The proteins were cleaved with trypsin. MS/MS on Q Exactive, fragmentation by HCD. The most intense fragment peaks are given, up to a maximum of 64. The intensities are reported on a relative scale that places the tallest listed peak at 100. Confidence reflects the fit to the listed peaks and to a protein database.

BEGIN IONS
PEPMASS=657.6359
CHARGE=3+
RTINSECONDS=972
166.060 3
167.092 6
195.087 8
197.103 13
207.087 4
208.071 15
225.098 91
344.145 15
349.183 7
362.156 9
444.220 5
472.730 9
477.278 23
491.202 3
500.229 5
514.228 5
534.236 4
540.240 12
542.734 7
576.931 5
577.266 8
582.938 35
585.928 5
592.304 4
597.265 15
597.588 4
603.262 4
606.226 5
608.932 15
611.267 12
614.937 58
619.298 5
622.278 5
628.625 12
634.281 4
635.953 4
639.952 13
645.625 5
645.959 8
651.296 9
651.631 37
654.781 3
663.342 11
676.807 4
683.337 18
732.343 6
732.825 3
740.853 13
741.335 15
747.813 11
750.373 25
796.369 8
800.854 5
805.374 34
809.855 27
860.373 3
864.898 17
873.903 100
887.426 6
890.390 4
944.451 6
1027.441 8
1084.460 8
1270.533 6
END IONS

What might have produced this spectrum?
SHHEDRAGHGHSADSSRK (confidence 99%)

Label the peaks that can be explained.
  477.28 y4
  592.30 y5
  663.34 y6
  750.37 y7
  887.43 y8
  444.22 y8++
  944.45 y9
  472.73 y9++
  683.34 y13++
  740.85 y14++
  805.37 y15++
  873.90 y16++
  582.94 y16+++
  628.63 y17+++
  225.10 b2
  362.16 b3
  491.20 b4
  606.23 b5
  890.39 b8
  1027.44 b9
  514.23 b9++
  1084.46 b10
  542.73 b10++
  611.27 b11++
  654.78 b12++
  747.81 b14++
  732.34 y14-NH3++
  796.37 y15-H2O++
  864.90 y16-H2O++
  207.09 b2-H2O
  344.15 b3-H2O
  197.10 a2
  651.63 parent-H2O+++
  167.09 internal GH-CO
  195.09 internal GH